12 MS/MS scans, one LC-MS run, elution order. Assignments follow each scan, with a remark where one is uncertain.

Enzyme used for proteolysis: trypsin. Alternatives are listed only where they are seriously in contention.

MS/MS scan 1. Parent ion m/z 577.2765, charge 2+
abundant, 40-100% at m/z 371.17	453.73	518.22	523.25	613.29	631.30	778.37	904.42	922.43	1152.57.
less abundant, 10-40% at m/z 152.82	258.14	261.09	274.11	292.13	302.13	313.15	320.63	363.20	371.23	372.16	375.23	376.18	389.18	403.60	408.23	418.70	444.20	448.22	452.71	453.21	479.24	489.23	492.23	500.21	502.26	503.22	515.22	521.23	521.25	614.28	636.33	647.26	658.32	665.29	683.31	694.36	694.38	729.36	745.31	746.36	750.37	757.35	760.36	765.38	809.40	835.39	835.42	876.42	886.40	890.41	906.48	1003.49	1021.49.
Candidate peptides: {"EKMELFGSVN": "99%"}
Precursor mass error: -8.7 ppm | Share of listed intensity explained: 58% | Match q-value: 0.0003
Marked peaks:
258.14: b(2)
261.09: int(ME)
274.11: int(FGS-18)
292.13: int(FGS)
302.13: y(3)-17
371.17: b(3)-18
372.16: b(3)-17
376.18: y(4)
389.18: b(3)
452.71: b(8)-18^2+
453.21: b(8)-17^2+
500.21: b(4)-18
502.26: int(KMEL)
518.22: b(4)
523.25: y(5)
613.29: b(5)-18
614.28: b(5)-17
631.30: b(5)
636.33: y(6)
760.36: b(6)-18
765.38: y(7)
778.37: b(6)
835.39: b(7)
904.42: b(8)-18
922.43: b(8)
1003.49: b(9)-18
1021.49: b(9)

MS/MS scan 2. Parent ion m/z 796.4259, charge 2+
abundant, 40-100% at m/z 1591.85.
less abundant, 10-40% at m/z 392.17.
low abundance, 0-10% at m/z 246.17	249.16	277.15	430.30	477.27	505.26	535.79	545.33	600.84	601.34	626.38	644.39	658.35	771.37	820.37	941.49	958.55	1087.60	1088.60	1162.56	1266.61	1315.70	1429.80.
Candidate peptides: {"YLDIEGEKVDALVK": "99%"}
Precursor mass error: -8.3 ppm | Share of listed intensity explained: 94% | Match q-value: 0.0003
Marked peaks:
249.16: a(2)
277.15: b(2)
392.17: b(3)
430.30: y(4)
477.27: a(4)
505.26: b(4)
535.79: y(10)-17^2+
545.33: y(5)
600.84: y(11)^2+
601.34: y(11)^2+ M+1
626.38: y(6)-18
644.39: y(6)
658.35: y(12)^2+
820.37: b(7)
958.55: y(9)
1087.60: y(10)
1162.56: b(10)
1315.70: y(12)
1591.85: precursor

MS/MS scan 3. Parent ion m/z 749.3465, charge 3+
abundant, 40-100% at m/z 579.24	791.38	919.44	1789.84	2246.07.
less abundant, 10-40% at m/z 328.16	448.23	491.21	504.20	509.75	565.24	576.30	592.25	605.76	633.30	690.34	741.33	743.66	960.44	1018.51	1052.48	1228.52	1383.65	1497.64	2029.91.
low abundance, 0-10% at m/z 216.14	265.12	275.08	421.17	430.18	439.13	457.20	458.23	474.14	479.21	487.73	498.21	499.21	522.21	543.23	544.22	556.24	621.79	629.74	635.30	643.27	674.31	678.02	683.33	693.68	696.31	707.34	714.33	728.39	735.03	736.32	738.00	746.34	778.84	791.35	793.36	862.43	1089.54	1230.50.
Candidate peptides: unassigned

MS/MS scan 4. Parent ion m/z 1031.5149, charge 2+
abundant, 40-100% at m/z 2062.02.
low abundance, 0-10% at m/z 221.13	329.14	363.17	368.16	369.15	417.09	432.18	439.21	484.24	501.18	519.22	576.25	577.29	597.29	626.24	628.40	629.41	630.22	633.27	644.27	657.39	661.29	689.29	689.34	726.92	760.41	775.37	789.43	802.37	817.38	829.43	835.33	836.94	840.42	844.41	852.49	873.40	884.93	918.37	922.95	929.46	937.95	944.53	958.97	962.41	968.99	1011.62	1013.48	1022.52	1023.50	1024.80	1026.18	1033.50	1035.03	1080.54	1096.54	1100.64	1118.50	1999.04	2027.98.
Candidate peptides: unknown

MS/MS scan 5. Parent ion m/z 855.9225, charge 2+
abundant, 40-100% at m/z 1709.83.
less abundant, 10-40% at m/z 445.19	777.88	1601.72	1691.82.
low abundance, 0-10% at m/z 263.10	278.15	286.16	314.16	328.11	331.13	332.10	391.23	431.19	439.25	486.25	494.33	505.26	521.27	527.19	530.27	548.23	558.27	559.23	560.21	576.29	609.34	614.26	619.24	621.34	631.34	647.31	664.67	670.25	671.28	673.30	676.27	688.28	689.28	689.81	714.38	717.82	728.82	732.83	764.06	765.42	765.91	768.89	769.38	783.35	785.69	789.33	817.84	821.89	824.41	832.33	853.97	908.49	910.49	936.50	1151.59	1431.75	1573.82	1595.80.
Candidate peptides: {"LDSELDQPGTYVLMK selected as M+2": "80%"}
Marked peaks:
278.15: y(2)
391.23: y(3)
445.19: b(4)
558.27: b(5)
576.29: y(10)^2+
673.30: b(6)
783.35: b(7)-18
908.49: y(8)
1151.59: y(10)

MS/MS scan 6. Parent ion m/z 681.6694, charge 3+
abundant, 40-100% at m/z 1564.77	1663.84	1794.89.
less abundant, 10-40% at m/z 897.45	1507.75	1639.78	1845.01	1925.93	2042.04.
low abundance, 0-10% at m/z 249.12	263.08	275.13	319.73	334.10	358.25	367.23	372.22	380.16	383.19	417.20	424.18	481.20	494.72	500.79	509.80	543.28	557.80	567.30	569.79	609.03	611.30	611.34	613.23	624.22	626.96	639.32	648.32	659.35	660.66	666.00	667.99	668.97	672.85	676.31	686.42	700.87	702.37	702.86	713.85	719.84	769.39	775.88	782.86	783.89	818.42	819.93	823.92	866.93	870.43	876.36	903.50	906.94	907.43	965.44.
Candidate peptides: {"AKEILHTQYPYYGVMMV": "30%"}
Marked peaks:
380.16: y(3)
481.20: int(PYYG)
672.85: b(11)^2+
823.92: b(14)-17^2+
903.50: b(8)-18
1507.75: b(12)
1564.77: b(13)
1663.84: b(14)
1794.89: b(15)
1925.93: b(16)

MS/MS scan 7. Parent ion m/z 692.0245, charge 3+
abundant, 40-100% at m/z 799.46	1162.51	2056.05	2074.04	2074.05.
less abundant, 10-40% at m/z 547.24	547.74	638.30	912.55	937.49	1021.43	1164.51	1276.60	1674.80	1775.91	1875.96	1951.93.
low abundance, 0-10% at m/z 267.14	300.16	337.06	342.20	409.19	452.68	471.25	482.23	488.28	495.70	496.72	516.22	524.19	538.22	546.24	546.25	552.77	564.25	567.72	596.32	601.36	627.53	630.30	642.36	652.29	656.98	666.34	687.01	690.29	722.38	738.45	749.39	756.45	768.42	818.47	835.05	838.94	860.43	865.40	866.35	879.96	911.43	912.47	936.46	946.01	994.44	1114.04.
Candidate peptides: {"EALGEENVGVAALPTINIGGK with a sodium ion in place of a proton (+21.982 Da); the site is not settled": "40%"}
Marked peaks:
471.25: y(5)-17
482.23: b(5)-18
488.28: y(5)
601.36: y(6)
799.46: y(8)
912.55: y(9)
937.49: y(19)^2+
1162.51: b(12)

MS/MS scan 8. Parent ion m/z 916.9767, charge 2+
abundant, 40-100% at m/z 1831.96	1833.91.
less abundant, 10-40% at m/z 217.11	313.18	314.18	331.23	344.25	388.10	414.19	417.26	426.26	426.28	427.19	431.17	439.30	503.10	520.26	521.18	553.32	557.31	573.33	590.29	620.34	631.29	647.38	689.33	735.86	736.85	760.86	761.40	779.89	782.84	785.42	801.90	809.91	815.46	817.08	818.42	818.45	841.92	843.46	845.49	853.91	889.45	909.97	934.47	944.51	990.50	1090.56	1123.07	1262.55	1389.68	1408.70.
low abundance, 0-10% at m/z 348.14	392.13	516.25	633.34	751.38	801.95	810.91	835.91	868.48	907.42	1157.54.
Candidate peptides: {"(+57.02)-AALIFGNVTPGDAGTLMK": "40%"}
Marked peaks:
313.18: b(3)
426.28: b(4)
573.33: b(5)
620.34: y(6)
843.46: b(8)
889.45: y(9)
944.51: b(9)
990.50: y(10)
1389.68: y(14)-18

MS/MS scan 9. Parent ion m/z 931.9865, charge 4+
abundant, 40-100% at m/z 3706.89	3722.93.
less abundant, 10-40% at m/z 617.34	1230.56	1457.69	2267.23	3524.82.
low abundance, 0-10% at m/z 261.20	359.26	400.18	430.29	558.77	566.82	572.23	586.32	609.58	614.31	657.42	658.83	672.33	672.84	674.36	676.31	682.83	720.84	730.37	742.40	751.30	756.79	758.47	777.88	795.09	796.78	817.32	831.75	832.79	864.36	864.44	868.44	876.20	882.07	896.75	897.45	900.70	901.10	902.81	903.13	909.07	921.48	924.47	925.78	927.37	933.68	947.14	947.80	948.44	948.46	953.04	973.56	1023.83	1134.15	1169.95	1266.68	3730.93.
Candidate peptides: {"TVGENIKDC(+57.02)VNLNPEVIRPIDNPYSQTGGLAVLK selected as M+1": "90%"}
Share of listed intensity explained: 28% | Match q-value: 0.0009
Marked peaks:
359.26: y(3)
400.18: int(VGEN)
558.77: b(10)^2+
586.32: a(6)
614.31: b(6)
617.34: y(12)^2+
657.42: y(7)
672.33: b(12)^2+
672.84: b(12)^2+ M+1
674.36: y(13)^2+
720.84: b(13)-17^2+
742.40: b(7)
758.47: y(8)
777.88: b(14)^2+
948.46: b(17)^2+
973.56: y(10)
1230.56: b(11)
1457.69: b(13)
2267.23: y(21)

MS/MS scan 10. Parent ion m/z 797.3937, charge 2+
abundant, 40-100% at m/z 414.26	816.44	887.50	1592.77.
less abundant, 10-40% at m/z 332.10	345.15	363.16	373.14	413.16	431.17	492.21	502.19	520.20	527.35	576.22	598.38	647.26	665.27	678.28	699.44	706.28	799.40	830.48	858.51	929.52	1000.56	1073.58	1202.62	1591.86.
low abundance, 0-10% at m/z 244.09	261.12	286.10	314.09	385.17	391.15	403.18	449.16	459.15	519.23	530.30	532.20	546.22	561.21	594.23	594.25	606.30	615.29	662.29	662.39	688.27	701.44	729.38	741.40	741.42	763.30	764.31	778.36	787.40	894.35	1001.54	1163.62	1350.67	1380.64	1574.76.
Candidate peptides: {"DDTVYALPILASC(+57.02)R": "90%"}
Precursor mass error: -8.8 ppm | Share of listed intensity explained: 30% | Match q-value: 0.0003
Marked peaks:
314.09: b(3)-18
332.10: b(3)
403.18: a(4)
413.16: b(4)-18
431.17: b(4)
576.22: b(5)-18
594.25: b(5)
606.30: y(5)
647.26: b(6)-18
665.27: b(6)
778.36: b(7)
799.40: y(7)-17
816.44: y(7)
929.52: y(8)
1000.56: y(9)
1163.62: y(10)

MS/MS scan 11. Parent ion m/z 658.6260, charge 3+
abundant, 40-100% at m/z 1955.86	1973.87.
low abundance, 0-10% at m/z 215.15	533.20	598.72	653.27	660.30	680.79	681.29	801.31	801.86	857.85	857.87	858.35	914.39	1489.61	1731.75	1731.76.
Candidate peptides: {"EIELEDGFENMGAQLIK, carrying a calcium ion in place of two protons (+37.947 Da) at an undetermined site": "20%", "EIELEDGFENMGAQIIK, carrying a calcium ion in place of two protons (+37.947 Da) at an undetermined site": "20%"}
I/L variants: identical fragment masses.
Marked peaks, assuming the first:
680.79: y(12)^2+
681.29: y(12)^2+ M+1
801.86: y(14)^2+
857.87: y(15)-17^2+
1489.61: y(13)
1731.76: y(15)

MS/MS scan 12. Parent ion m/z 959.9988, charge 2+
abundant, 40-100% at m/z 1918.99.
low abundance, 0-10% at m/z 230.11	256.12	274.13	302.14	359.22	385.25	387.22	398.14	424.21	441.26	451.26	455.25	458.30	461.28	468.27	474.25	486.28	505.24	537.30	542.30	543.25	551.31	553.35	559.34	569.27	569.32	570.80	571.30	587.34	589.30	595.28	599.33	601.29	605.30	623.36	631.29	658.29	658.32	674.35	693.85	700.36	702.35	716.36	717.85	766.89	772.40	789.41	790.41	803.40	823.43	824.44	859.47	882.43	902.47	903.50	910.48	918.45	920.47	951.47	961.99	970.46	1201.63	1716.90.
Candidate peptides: {"TTAIVTMAEVVEHLYNK": "99%"}
Precursor mass error: -2.1 ppm | Share of listed intensity explained: 73% | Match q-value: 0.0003
Marked peaks:
256.12: b(3)-18
274.13: b(3)
359.22: a(4)
387.22: b(4)
424.21: y(3)
458.30: a(5)
468.27: b(5)-18
486.28: b(5)
537.30: y(4)
543.25: int(EHLY)
569.32: b(6)-18
587.34: b(6)
658.32: y(11)-17^2+
674.35: y(5)
700.36: b(7)-18
766.89: y(13)^2+
789.41: b(8)
803.40: y(6)
823.43: y(14)^2+
902.47: y(7)
918.45: b(9)
951.47: precursor-17^2+
1201.63: y(10)
1716.90: y(15)
1918.99: precursor